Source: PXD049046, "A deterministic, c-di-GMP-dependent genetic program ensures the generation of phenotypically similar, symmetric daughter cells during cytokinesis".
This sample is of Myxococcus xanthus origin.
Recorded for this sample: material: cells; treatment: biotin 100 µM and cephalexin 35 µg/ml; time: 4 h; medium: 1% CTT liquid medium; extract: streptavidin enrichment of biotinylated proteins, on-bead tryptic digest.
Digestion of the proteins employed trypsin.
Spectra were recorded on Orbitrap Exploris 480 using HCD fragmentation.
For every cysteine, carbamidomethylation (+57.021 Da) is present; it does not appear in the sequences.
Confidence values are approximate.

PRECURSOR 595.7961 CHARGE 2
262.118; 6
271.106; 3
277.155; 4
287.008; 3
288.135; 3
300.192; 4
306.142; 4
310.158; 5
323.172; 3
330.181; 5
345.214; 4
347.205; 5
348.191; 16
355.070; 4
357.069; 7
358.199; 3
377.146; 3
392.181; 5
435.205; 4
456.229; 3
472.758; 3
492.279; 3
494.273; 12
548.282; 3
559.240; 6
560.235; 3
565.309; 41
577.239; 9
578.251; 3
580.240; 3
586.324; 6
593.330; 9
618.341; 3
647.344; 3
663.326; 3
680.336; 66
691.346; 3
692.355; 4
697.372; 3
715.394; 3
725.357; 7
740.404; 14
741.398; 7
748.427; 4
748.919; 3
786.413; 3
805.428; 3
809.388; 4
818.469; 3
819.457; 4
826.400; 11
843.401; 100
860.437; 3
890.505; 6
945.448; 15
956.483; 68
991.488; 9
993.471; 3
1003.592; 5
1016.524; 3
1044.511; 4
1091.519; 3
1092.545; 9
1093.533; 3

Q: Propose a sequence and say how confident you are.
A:
  SFLYDAFTAR - confident

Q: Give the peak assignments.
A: 347.205 is y3; 494.273 is y4; 565.309 is y5; 680.336 is y6; 843.401 is y7; 956.483 is y8; 348.191 is b3; 548.282 is y5-NH3; 330.181 is b3-H2O; 277.155 is internal LY; 392.181 is internal LYD

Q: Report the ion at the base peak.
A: m/z 843.401 is y7: the last 7 residues (YDAFTAR), charge 1+.